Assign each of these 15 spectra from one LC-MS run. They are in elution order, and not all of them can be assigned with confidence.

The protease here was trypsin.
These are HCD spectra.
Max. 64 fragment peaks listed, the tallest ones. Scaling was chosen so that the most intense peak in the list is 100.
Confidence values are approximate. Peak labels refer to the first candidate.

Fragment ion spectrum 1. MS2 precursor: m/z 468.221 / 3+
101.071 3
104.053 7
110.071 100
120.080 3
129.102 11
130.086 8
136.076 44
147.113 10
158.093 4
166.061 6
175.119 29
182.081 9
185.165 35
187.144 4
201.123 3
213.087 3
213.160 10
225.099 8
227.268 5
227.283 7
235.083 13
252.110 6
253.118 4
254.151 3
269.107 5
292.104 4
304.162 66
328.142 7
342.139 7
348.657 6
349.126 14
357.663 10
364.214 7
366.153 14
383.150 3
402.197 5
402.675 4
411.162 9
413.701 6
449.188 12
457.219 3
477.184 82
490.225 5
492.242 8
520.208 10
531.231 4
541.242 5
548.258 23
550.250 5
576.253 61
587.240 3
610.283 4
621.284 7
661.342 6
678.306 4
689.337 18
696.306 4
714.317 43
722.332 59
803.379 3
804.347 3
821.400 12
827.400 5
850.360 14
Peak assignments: no ion series assigned
Best hit: no reliable match

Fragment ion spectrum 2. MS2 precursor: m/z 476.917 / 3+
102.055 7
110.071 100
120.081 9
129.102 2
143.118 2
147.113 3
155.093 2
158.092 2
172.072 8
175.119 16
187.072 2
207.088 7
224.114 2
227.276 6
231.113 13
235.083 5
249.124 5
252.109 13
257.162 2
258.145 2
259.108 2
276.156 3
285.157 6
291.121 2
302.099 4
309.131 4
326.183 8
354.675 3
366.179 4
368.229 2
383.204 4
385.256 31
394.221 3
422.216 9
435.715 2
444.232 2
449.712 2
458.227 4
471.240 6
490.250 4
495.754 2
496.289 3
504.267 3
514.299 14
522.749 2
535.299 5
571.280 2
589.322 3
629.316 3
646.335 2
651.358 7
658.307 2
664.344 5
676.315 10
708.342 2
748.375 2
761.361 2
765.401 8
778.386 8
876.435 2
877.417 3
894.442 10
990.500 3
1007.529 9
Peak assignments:
175.119,y1 +R
385.256,y3 +PL
514.299,y4 +E
651.358,y5 +H
326.183,y5++
765.401,y6 +N
383.204,y6++
894.442,y7 +E
1007.529,y8 +I
504.267,y8++
589.322,y10++ +GI
252.109,b2 +HN
309.131,b3 +G
422.216,b4 +I
535.299,b5 +I
664.344,b6 +E
778.386,b7 +N
458.227,b8++ +H
522.749,b9++ +E
158.092,y1-NH3
368.229,y3-NH3
496.289,y4-H2O
748.375,y6-NH3
876.435,y7-H2O
877.417,y7-NH3
990.500,y8-NH3
495.754,y8-NH3++
235.083,b2-NH3
291.121,b3-H2O
761.361,b7-NH3
449.712,b8-NH3++
224.114,a2
394.221,a4
471.240,precursor-NH3+++
172.072,internal NG
285.157,internal NGI
102.055,imm. E
110.071,imm. H
Best hit: HNGIIENHEPLR
Confidence: 99%
Specificity: one end was not made by the enzyme; Order taken from the database: H1-N2, P10-L11

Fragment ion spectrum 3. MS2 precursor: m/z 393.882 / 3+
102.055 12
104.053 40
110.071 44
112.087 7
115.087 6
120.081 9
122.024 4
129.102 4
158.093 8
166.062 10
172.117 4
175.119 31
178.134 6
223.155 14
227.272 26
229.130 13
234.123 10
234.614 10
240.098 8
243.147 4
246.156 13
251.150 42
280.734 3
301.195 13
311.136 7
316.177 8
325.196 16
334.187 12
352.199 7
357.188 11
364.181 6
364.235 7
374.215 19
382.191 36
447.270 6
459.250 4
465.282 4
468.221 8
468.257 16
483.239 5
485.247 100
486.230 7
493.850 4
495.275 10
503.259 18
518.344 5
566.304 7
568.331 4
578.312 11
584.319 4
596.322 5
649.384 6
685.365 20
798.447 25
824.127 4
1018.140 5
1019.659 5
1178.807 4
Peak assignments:
175.119,y1 +R
246.156,y2 +A
374.215,y3 +Q
485.247,y4 +E[Dehydrated]
584.319,y5 +V
685.365,y6 +T
798.447,y7 +L
468.257,y8++ +H
382.191,b3 +MLH
495.275,b4 +L
596.322,b5 +T
503.259,b9++
158.093,y1-NH3
229.130,y2-NH3
357.188,y3-NH3
468.221,y4-NH3
234.123,y4-H2O++
234.614,y4-NH3++
566.304,y5-H2O
459.250,y8-H2O++
364.181,b3-H2O
578.312,b5-H2O
568.331,a5
223.155,internal LH-CO
240.098,internal E[Dehydrated]Q
251.150,internal LH
311.136,internal E[Dehydrated]QA
334.187,internal HLT-H2O
352.199,internal HLT
364.235,internal LHL
465.282,internal LHLT
104.053,imm. M
110.071,imm. H
112.087,imm. R-NH3
Best hit: MLHLTVE[Dehydrated]QAR
Confidence: 80%

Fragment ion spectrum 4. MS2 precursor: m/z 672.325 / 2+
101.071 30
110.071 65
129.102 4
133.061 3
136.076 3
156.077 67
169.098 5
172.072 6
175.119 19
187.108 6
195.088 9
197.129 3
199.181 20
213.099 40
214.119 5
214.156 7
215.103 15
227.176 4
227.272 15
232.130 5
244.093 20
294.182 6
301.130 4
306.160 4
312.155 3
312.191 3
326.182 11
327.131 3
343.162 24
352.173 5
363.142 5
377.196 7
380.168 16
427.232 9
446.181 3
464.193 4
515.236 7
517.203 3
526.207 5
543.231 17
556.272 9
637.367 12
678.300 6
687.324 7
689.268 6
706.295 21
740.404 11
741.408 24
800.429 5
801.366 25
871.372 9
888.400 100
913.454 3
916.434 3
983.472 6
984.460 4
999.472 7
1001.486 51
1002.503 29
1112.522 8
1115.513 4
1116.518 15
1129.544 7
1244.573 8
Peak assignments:
175.119,y1 +R
306.160,y2 +M
377.196,y3 +A
687.324,y6 +D[Dehydrated]VN
801.366,y7 +N
888.400,y8 +S
1001.486,y9 +L
1129.544,y10 +Q
1244.573,y11 +D
215.103,b2 +VD
343.162,b3 +Q
871.372,y8-NH3
983.472,y9-H2O
984.460,y9-NH3
1112.522,y10-NH3
556.272,y10-H2O++
187.108,a2
101.071,imm. Q
Best hit: VDQLSND[Dehydrated]VNAMR
Confidence: 85%
Order taken from the database: D7-N9

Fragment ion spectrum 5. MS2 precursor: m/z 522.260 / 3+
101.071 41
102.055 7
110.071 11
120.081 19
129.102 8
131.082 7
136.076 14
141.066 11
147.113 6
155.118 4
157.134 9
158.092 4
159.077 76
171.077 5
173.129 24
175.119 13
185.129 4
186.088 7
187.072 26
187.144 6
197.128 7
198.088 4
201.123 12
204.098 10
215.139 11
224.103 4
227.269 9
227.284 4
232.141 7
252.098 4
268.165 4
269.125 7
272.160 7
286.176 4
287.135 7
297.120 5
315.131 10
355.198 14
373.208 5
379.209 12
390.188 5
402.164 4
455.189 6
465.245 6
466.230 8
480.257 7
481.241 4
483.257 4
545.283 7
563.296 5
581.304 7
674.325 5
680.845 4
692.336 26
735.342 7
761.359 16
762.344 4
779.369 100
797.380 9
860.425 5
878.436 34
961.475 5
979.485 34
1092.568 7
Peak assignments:
175.119,y1 +R
232.141,y2 +G
379.209,y3 +F
480.257,y4 +T
563.296,y5 +T[Dehydrated]
692.336,y6 +E
779.369,y7 +S
390.188,y7++
878.436,y8 +V
979.485,y9 +T
1092.568,y10 +L
187.072,b2 +DA
315.131,b3 +Q
402.164,b4 +S
158.092,y1-NH3
545.283,y5-H2O
674.325,y6-H2O
761.359,y7-H2O
762.344,y7-NH3
860.425,y8-H2O
961.475,y9-H2O
481.241,y9-H2O++
680.845,y13-H2O++
297.120,b3-H2O
455.189,b5-H2O
159.077,a2
287.135,a3
157.134,internal AL-CO
173.129,internal TV-CO
185.129,internal AL
187.144,internal LT-CO
197.128,internal LT-H2O
201.123,internal TV
215.139,internal LT
268.165,internal ALT-H2O
272.160,internal SAL
286.176,internal ALT
373.208,internal SALT
101.071,imm. Q
102.055,imm. E
120.081,imm. F
Best hit: DAQSALTVSET[Dehydrated]TFGR
Confidence: 60%
Close rivals: DAQSALTVSE[Dehydrated]TTFGR 30%

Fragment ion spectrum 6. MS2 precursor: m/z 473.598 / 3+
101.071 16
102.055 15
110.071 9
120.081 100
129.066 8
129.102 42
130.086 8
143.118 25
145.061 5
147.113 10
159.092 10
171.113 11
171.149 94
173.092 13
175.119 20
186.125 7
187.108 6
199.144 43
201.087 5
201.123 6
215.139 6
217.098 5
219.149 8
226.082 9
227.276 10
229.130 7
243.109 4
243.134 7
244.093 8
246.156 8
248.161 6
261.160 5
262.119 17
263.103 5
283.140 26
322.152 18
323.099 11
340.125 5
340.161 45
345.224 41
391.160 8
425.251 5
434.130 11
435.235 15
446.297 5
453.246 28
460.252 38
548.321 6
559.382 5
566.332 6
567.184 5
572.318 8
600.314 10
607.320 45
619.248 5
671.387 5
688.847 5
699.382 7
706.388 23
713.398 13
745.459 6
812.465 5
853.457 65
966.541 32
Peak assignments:
175.119,y1 +R
246.156,y2 +A
345.224,y3 +V
460.252,y4 +D
607.320,y5 +F
706.388,y6 +V
853.457,y7 +F
966.541,y8 +I
171.113,b2 +IG
453.246,b5 +D[Dehydrated]GK
566.332,b6 +I
713.398,b7 +F
812.465,b8 +V
229.130,y2-NH3
435.235,b5-H2O
548.321,b6-H2O
143.118,a2
425.251,a5
186.125,internal GK
261.160,internal IF
263.103,internal FD
283.140,internal D[Dehydrated]GK
340.161,internal GD[Dehydrated]GK
120.081,imm. F
Best hit: IGD[Dehydrated]GKIFVFDVAR
Confidence: 80%

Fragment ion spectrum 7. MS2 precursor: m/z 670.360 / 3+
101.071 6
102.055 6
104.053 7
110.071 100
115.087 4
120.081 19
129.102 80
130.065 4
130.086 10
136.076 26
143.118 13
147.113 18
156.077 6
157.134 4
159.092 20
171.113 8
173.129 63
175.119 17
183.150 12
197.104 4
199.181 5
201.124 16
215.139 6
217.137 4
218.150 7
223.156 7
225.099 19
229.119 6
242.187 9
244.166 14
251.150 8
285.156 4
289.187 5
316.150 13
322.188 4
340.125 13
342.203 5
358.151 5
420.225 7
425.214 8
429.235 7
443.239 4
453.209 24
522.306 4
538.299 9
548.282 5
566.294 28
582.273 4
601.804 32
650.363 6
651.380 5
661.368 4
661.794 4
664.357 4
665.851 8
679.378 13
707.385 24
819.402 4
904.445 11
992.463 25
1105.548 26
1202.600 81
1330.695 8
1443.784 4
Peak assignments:
175.119,y1 +R
322.188,y2 +F
522.306,y4 +SI
650.363,y6 +GA
707.385,y7 +G
992.463,y10 +D[Dehydrated]GM
1105.548,y11 +L
1202.600,y12 +P
601.804,y12++
1330.695,y13 +K
665.851,y13++
1443.784,y14 +L
225.099,b2 +HS
340.125,b3 +D
453.209,b4 +I
566.294,b5 +I
679.378,b6 +L
548.282,b5-H2O
661.368,b6-H2O
197.104,a2
425.214,a4
538.299,a5
651.380,a6
664.357,precursor-H2O+++
173.129,internal SI-CO
201.124,internal SI
229.119,internal DI
242.187,internal LK
316.150,internal SDI
342.203,internal DII
429.235,internal SDII
104.053,imm. M
110.071,imm. H
120.081,imm. F
Best hit: HSDIILKPLD[Dehydrated]GMGGASIFR
Confidence: 85%
Order taken from the database: H1-S2, D10-M12, G14-A15, S16-I17

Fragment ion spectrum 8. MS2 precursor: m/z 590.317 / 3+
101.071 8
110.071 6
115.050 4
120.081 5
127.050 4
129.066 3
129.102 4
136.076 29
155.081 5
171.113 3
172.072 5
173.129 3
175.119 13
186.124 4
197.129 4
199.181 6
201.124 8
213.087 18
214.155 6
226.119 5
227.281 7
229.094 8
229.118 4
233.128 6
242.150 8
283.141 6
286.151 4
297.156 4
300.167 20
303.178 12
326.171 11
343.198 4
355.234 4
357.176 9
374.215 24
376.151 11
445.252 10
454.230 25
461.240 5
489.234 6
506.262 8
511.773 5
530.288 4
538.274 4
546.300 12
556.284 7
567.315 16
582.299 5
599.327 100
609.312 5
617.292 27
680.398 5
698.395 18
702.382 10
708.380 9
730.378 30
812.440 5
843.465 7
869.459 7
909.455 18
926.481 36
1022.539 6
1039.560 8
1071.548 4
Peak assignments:
175.119,y1 +R
303.178,y3 +GA
374.215,y4 +A
445.252,y5 +A
599.327,y7 +AT[Dehydrated]
300.167,y7++
698.395,y8 +V
812.440,y9 +N
869.459,y10 +G
926.481,y11 +G
1039.560,y12 +I
376.151,b3 +YPD
489.234,b4 +L
617.292,b5 +Q
730.378,b6 +I
843.465,b7 +I
1071.548,b10 +GGN
286.151,y3-NH3
582.299,y7-NH3
909.455,y11-NH3
1022.539,y12-NH3
511.773,y12-NH3++
233.128,a2
461.240,a4
702.382,a6
115.050,internal GG
129.066,internal AG
155.081,internal AT[Dehydrated]
171.113,internal IG
172.072,internal GN
201.124,internal DL-CO
213.087,internal PD
214.155,internal LQ-CO
226.119,internal AT[Dehydrated]A
229.094,internal GGN
229.118,internal DL
242.150,internal LQ
283.141,internal T[Dehydrated]AAG
297.156,internal AT[Dehydrated]AA
326.171,internal PDL
355.234,internal LQI
357.176,internal DLQ
454.230,internal PDLQ
567.315,internal PDLQI
680.398,internal PDLQII
101.071,imm. Q
136.076,imm. Y
Best hit: YPDLQIIGGNVAT[Dehydrated]AAGAR
Confidence: 45%

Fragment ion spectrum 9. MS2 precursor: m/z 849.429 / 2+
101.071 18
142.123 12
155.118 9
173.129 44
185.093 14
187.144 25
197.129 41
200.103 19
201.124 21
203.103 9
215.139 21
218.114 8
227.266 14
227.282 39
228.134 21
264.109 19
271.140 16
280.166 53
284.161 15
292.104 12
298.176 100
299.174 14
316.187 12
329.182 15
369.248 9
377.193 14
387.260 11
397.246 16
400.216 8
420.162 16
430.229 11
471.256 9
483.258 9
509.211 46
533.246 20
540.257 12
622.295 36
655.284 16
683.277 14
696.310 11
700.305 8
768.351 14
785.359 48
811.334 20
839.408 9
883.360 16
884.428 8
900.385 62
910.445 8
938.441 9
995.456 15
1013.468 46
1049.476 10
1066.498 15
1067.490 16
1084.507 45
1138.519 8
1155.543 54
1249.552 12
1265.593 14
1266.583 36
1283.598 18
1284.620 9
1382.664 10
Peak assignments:
218.114,y2 +QA
509.211,y5 +N[Ammonia-loss]GH
622.295,y6 +I
785.359,y7 +Y
900.385,y8 +D
1013.468,y9 +I
1084.507,y10 +A
1155.543,y11 +A
1283.598,y12 +Q
1382.664,y13 +V
215.139,b2 +IT
316.187,b3 +T
200.103,y2-H2O
883.360,y8-NH3
995.456,y9-H2O
1066.498,y10-H2O
1067.490,y10-NH3
1138.519,y11-NH3
1265.593,y12-H2O
1266.583,y12-NH3
197.129,b2-H2O
298.176,b3-H2O
397.246,b4-H2O
187.144,a2
173.129,internal TV-CO
185.093,internal TT-H2O
201.124,internal TV
203.103,internal TT
228.134,internal VQ
271.140,internal QAA
292.104,internal N[Ammonia-loss]GH
299.174,internal VQA
329.182,internal TVQ
400.216,internal TVQA
420.162,internal N[Ammonia-loss]GHQ
430.229,internal TTVQ
101.071,imm. Q
Best hit: ITTVQAAIDYIN[Ammonia-loss]GHQA
Confidence: 70%

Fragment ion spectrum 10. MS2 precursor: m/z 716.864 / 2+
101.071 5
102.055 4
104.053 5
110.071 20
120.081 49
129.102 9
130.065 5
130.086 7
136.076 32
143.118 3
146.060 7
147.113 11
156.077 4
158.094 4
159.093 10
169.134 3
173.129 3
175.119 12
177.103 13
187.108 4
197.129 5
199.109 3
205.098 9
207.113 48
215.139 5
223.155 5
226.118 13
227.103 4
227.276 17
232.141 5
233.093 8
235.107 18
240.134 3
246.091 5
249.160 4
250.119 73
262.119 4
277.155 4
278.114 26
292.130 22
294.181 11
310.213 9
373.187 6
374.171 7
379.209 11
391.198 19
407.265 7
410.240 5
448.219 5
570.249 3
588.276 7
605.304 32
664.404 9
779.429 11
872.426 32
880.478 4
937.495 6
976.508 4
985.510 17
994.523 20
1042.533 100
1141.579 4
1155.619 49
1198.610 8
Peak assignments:
175.119,y1 +R
232.141,y2 +G
379.209,y3 +F
605.304,y5 +PE
872.426,y8 +D[Dehydrated]GI
985.510,y9 +I
1042.533,y10 +G
1155.619,y11 +L
278.114,b2 +NY
391.198,b3 +L
448.219,b4 +G
158.094,y1-NH3
588.276,y5-NH3
373.187,b3-H2O
374.171,b3-NH3
250.119,a2
177.103,internal FG-CO
199.109,internal PE-CO
205.098,internal FG
227.103,internal PE
249.160,internal YL-CO
277.155,internal YL
102.055,imm. E
120.081,imm. F
136.076,imm. Y
Best hit: NYLGID[Dehydrated]GIPEFGR
Confidence: 85%
Order taken from the database: N1-Y2, D6-I8, P9-E10

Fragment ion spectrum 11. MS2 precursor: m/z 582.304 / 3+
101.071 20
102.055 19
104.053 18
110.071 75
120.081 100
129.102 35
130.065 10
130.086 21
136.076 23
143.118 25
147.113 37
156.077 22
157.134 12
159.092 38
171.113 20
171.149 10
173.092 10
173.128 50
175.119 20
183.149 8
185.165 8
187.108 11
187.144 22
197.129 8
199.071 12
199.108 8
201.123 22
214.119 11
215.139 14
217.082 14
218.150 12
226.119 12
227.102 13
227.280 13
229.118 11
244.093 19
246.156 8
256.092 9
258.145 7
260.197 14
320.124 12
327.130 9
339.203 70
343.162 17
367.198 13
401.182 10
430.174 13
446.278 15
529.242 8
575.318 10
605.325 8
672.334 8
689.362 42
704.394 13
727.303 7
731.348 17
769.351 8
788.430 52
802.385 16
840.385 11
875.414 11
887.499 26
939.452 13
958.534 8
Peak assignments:
147.113,y1 +K
260.197,y2 +L
446.278,y3 +W
575.318,y4 +E
689.362,y5 +N
788.430,y6 +V
887.499,y7 +V
958.534,y8 +A
229.118,b2 +ID
129.102,y1-H2O
130.086,y1-NH3
672.334,y5-NH3
367.198,b4-H2O
769.351,b8-H2O
840.385,b9-H2O
939.452,b10-H2O
201.123,a2
258.145,a3
256.092,internal GDT[Dehydrated]
320.124,internal FGD
327.130,internal GDT[Dehydrated]A
343.162,internal VNE
430.174,internal NEW
529.242,internal VNEW
102.055,imm. E
120.081,imm. F
159.092,imm. W
Best hit: IDGVFGDT[Dehydrated]AVVNEWLK
Confidence: 30%
Close rivals: IDGVFGD[Dehydrated]TAVVNEWLK 30%; ID[Dehydrated]GVFGDTAVVNEWLK 15%

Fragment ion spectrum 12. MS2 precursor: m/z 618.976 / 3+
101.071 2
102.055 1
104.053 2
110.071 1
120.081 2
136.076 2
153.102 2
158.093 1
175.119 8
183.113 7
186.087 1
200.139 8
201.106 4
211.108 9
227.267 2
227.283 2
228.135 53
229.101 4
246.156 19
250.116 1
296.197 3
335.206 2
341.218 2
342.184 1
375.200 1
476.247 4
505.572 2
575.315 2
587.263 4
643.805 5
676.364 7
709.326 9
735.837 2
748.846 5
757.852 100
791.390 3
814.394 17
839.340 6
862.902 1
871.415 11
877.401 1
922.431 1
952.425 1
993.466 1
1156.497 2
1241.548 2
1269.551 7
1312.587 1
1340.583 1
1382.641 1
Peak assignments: no ion series assigned
Best hit: unassigned

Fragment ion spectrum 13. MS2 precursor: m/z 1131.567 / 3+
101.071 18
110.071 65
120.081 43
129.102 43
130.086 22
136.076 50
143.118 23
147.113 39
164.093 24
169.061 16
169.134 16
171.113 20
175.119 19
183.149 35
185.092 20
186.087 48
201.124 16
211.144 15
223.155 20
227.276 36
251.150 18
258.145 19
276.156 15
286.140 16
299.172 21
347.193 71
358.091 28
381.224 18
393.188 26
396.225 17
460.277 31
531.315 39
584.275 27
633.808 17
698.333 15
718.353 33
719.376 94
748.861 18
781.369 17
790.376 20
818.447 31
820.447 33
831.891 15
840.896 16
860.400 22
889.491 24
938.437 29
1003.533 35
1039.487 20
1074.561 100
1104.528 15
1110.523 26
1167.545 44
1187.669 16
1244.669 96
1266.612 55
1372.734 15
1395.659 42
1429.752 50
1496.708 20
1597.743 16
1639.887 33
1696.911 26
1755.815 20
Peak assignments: no ion series assigned
Best hit: not identified

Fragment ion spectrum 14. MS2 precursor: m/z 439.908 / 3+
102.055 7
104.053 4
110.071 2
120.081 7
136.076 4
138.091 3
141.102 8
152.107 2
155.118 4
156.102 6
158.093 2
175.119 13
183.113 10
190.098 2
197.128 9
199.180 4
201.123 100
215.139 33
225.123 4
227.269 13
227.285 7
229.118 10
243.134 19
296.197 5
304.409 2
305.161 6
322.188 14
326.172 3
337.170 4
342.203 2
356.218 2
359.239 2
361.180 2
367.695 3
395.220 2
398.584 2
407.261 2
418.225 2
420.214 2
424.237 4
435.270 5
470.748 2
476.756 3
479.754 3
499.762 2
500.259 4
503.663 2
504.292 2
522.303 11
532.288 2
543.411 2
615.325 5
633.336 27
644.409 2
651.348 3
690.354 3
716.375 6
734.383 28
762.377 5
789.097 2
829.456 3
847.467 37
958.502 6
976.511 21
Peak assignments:
175.119,y1 +R
322.188,y2 +F
435.270,y3 +L
522.303,y4 +S
633.336,y5 +E[Dehydrated]
734.383,y6 +T
367.695,y6++
847.467,y7 +L
424.237,y7++
976.511,y8 +E
229.118,b2 +DL
342.203,b3 +I
158.093,y1-NH3
305.161,y2-NH3
504.292,y4-H2O
615.325,y5-H2O
716.375,y6-H2O
829.456,y7-H2O
958.502,y8-H2O
479.754,y8-H2O++
201.123,a2
197.128,internal LT-H2O
215.139,internal LT
225.123,internal IE-H2O
243.134,internal IE
326.172,internal LTE[Dehydrated]
356.218,internal LIE
102.055,imm. E
120.081,imm. F
Best hit: DLIELTE[Dehydrated]SLFR
Confidence: 70%
Close rivals: DLIELT[Dehydrated]ESLFR 15%

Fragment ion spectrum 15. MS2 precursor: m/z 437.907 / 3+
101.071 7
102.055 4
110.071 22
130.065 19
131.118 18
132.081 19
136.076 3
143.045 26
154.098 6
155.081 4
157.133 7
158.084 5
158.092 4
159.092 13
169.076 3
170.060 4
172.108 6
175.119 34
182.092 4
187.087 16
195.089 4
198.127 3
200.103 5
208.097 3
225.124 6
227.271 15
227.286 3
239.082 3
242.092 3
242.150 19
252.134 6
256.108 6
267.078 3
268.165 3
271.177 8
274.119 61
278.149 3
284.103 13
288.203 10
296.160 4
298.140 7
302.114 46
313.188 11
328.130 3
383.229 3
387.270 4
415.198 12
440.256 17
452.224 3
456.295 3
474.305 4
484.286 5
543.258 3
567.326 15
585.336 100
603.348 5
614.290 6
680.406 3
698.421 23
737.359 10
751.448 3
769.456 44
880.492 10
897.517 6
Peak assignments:
175.119,y1 +R
288.203,y2 +I
387.270,y3 +V
474.305,y4 +S
585.336,y5 +E[Dehydrated]
698.421,y6 +I
769.456,y7 +A
897.517,y8 +Q
302.114,b2 +DW
415.198,b3 +L
543.258,b4 +Q
614.290,b5 +A
158.092,y1-NH3
271.177,y2-NH3
456.295,y4-H2O
567.326,y5-H2O
680.406,y6-H2O
751.448,y7-H2O
880.492,y8-NH3
440.256,y8-H2O++
284.103,b2-H2O
274.119,a2
172.108,internal QA-CO
200.103,internal QA
225.124,internal IE[Dehydrated]
242.150,internal LQ
278.149,internal AIE[Dehydrated]-H2O
296.160,internal AIE[Dehydrated]
298.140,internal E[Dehydrated]SV
313.188,internal LQA
101.071,imm. Q
159.092,imm. W
Best hit: DWLQAIE[Dehydrated]SVIR
Confidence: 70%
Close rivals: DWLQAIES[Dehydrated]VIR 20%